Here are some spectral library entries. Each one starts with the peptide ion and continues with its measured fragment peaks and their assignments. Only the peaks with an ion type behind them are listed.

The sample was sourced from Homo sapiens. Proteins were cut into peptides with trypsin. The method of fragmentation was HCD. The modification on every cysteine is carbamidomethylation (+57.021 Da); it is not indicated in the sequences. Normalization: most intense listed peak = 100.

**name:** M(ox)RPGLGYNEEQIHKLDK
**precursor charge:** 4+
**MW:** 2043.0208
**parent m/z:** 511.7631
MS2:
110.072 (10.3) "imm H" / 129.103 (30.1) "y1-H2O"
130.087 (9.7) "y1-NH3" / 136.076 (100.0) "imm Y"
147.113 (17.4) "y1" / 244.093 (11.2) "int NE"
262.140 (13.7) "y2" / 266.161 (6.1) "int HK"
304.144 (10.4) "b2" / 314.665 (10.9) "b6²⁺"
375.223 (18.3) "y3" / 394.220 (8.8) "b4-CH4SO"
458.218 (51.8) "b4" / 496.778 (5.9) "y8-H2O²⁺"
503.320 (9.9) "y4" / 505.785 (10.5) "y8²⁺"
506.286 (11.2) "y8²⁺ isotope" / 507.304 (10.7) "b5-CH4SO"
543.304 (12.8) "a5" / 561.301 (12.5) "y9-H2O²⁺"
564.325 (23.4) "b6-CH4SO" / 570.307 (21.1) "y9²⁺"
571.305 (34.1) "b5" / 618.325 (10.2) "y10-H2O²⁺"
618.818 (24.4) "y10-NH3²⁺" / 627.328 (66.6) "y10²⁺"
628.326 (90.3) "b6" / 640.379 (21.6) "y5"
708.864 (13.5) "y11²⁺" / 728.857 (13.1) "y12-NH3²⁺"
737.372 (20.8) "y12²⁺" / 737.872 (22.9) "y12²⁺ isotope"
753.460 (12.7) "y6" / 791.384 (8.9) "b7"
1010.561 (13.3) "y8"
How sure: secure

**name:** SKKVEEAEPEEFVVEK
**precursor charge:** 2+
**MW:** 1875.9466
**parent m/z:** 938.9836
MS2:
129.103 (100.0) "y1-H2O" / 130.087 (5.3) "y1-NH3"
147.113 (15.1) "y1" / 216.135 (35.1) "b2"
227.103 (6.2) "int EP" / 258.145 (19.3) "y2-H2O"
276.156 (13.0) "y2" / 326.218 (6.1) "b3-H2O"
344.228 (11.6) "b3" / 356.145 (19.0) "int EPE"
375.226 (24.1) "y3" / 425.288 (12.3) "b4-H2O"
443.298 (30.2) "b4" / 474.294 (15.5) "y4"
503.212 (15.6) "int PEEF" / 572.340 (7.2) "b5"
602.284 (17.0) "int PEEFV" / 621.362 (11.6) "y5"
701.371 (15.0) "b6" / 702.348 (5.1) "b12²⁺"
751.884 (6.4) "b13²⁺" / 772.425 (6.2) "b7"
831.409 (6.6) "y14²⁺" / 883.447 (5.4) "b8-H2O"
895.466 (6.7) "y15²⁺" / 901.463 (30.5) "b8"
976.505 (49.1) "y8" / 1087.528 (5.0) "y9-H2O"
1105.533 (13.7) "y9" / 1176.583 (13.6) "y10"
1177.579 (14.5) "y10 isotope" / 1287.625 (5.2) "y11-H2O"
1305.608 (15.0) "y11" / 1434.665 (19.7) "y12"
1533.719 (16.9) "y13"
How sure: secure